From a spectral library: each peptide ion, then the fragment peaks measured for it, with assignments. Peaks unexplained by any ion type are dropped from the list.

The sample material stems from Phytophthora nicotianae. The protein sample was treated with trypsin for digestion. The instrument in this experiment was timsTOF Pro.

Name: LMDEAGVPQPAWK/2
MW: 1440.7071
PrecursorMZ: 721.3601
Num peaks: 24
217.14 1 a2+
360.16 7 b3+
373.14 1 internal DEAG
394.21 2 internal PQPA
461.21 1 a4+
471.20 2 b4-H2O+
489.20 5 b4+
501.29 20 y4+
532.25 2 a5+
560.24 7 b5+
580.29 2 internal PQPAW
617.26 9 b6+
629.34 1 y5+
688.33 12 a7+
698.32 5 b7-H2O+
716.33 31 b7+
726.40 100 y6+
825.46 10 y7+
882.48 45 y8+
941.45 7 b9+
953.52 24 y9+
1082.56 6 y10+
1197.60 21 y11+
1441.73 40 p+
Confidence: confident, 99%